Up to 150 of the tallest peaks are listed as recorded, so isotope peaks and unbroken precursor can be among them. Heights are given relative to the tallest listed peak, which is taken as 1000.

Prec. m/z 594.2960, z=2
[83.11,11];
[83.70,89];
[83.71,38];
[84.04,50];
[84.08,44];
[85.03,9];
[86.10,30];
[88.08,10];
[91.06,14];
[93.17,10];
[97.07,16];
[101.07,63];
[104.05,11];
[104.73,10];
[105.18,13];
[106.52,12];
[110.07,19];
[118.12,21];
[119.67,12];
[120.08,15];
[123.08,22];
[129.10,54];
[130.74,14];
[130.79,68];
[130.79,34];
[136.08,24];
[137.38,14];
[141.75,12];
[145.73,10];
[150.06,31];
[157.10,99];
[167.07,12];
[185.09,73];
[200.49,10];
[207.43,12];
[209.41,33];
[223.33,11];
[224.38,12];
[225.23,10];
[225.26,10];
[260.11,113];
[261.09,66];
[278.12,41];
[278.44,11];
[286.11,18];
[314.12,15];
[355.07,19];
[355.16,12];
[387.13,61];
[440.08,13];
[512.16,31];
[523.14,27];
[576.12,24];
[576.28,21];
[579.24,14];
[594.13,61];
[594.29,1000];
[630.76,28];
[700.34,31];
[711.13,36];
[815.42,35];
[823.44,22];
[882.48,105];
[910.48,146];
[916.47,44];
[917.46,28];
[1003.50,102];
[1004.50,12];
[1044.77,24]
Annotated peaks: immonium Q-NH3 (84.04) | immonium L/I (86.10) | immonium Q (101.07) | immonium M (104.05) | y1 (150.06) | a2 (157.10) | b2 (185.09) | y2-H2O (260.11) | y2-NH3 (261.09) | y2 (278.12) | b4-H2O (355.16) | parent++ (594.29) | b7 (700.34) | y7 (815.42) | a9 (882.48) | b9 (910.48) | y8 (916.47) | y9 (1003.50) | y9 isotope (1004.50)
Sequence: SPSTNRGPIQM (secure)
Modifications: none
Formula: C48H82N16O17S
Calculated mass: 1186.5765 Da
Precursor mass error: +0.8 ppm
Explained intensity: 64%
Bond coverage: 6 of 10
Protein match: Activating transcription factor 7-interacting protein 1 (ATF7IP, Q6VMQ6)
Location: 899-909
Taxon: Homo sapiens
Residues the ladder does not order: S1-P2, N5-G7, P8-I9

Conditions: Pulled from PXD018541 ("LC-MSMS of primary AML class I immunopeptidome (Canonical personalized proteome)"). The sample derives from Homo sapiens. The study sought tumor-specific antigens for an anti-leukemia vaccine by deep profiling of MHC class I-presented peptides from primary acute myeloid leukemia samples of 19 patients. Immunopeptidomes were searched against personalized canonical proteomes derived from each patient's RNA sequencing. One patient sample was expanded as a xenograft tumor in immunodeficient mice. Recorded for this sample: material: leukemic blasts; clinical group: acute myeloid leukemia; extract: MHC class I peptides. No digest: the peptides were measured without adding a protease. Which instrument? Q Exactive HF.